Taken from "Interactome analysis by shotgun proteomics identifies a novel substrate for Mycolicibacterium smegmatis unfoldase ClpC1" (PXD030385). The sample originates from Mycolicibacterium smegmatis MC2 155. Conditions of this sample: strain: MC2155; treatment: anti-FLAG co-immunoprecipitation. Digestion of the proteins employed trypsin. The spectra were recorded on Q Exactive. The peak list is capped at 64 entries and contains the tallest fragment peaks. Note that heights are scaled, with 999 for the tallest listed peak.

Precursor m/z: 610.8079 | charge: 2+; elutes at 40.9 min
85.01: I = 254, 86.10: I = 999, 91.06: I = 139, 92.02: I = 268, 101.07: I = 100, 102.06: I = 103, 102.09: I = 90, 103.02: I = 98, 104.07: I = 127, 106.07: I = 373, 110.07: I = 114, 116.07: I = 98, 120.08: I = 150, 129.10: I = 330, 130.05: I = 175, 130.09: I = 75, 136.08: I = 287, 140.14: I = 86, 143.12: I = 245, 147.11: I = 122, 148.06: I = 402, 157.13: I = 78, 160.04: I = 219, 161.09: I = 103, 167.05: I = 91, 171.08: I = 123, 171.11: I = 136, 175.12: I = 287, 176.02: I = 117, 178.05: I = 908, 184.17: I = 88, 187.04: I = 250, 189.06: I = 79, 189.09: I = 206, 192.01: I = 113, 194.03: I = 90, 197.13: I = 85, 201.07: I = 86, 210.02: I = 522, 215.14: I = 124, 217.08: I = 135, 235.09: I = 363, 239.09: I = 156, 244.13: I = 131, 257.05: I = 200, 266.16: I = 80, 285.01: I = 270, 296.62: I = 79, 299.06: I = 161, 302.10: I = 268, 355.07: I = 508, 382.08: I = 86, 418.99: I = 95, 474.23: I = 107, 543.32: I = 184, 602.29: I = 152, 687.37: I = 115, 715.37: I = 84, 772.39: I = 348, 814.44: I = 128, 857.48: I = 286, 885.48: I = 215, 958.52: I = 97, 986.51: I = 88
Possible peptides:
* TRSEQLGITSE 0.99
Mods: none
Formula: C49H85N15O21
Calculated monoisotopic mass: 1219.6044 Da
Mass error: -2.6 ppm
Matched intensity: 28%
Backbone bonds with an ion: 7 of 10
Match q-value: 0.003
Source protein: Pyrroline-5-carboxylate reductase (proC, I7F763)
Location: 276-286
Species: Mycolicibacterium smegmatis
Peaks accounted for: 86.10 is immonium L/I, 101.07 is immonium Q, 102.06 is immonium E, 130.05 is y(1)-H2O, 148.06 is y(1), 217.08 is y(2)-H2O, 235.09 is y(2), 474.23 is b(4), 602.29 is b(5), 715.37 is b(6), 772.39 is b(7), 857.48 is a(8), 885.48 is b(8), 986.51 is b(9)